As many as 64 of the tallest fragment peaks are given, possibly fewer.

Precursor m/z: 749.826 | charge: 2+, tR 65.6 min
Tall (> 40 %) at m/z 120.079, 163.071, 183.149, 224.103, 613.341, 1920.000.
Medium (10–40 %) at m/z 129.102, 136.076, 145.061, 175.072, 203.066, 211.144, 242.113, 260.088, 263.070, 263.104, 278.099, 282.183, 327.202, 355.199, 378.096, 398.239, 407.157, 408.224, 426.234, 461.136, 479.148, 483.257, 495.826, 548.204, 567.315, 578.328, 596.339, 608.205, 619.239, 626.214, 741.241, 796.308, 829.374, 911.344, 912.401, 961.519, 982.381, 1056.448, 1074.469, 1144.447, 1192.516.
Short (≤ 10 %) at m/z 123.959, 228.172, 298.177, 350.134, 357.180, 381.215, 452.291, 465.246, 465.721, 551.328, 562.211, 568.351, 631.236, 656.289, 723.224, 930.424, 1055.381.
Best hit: GSPLAGLDM[+15.9949]DTFDSG
Assignment confidence: confident, 99%
Modified residues: oxidation on M9
Formula: C62H95N15O26S
Calculated mass: 1497.6293 Da
Share of listed intensity explained: 43%
Cleavages seen: 9 of 14
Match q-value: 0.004
Protein's organism: Homo sapiens
Precursor neutral mass: 1497.637 Da
Residues whose order the peaks leave open: G1-S2, D8-T11, S14-G15
Peak identities: 120.08: Imm-F, 145.06: b2+, 163.07: y2+, 224.10: b3-H2O+, 242.11: b3+, 260.09: y3-H2O+, 278.10: y3+, 282.18: PLA internal, 298.18: SPL internal, 327.20: a4+, 350.13: FDS internal, 355.20: b4+, 357.18: AGLD internal, 378.10: DM[+15.9949]D internal, 398.24: a5+, 407.16: y4-H2O+, 408.22: b5-H2O+, 426.23: b5+, 465.25: b6-H2O+, 479.15: DM[+15.9949]DT internal, 483.26: b6+, 567.32: PLAGLD internal, 578.33: b7-H2O+, 596.34: b7+, 1074.47: b11+, 1144.45: y11+

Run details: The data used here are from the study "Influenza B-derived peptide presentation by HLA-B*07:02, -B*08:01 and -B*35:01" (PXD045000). The sample originates from Homo sapiens. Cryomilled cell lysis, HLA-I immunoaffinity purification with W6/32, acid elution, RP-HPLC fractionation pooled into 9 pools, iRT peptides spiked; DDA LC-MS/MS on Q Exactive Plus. Sample conditions: strain: C1R.B*35:01; material: B-lymphoblastoid cells; genotype: transfected with HLA-B*35:01; treatment: uninfected; extract: HLA class I peptides immunopurified with W6/32 antibody; fraction: pool 7. Measurement was carried out with no protease digestion.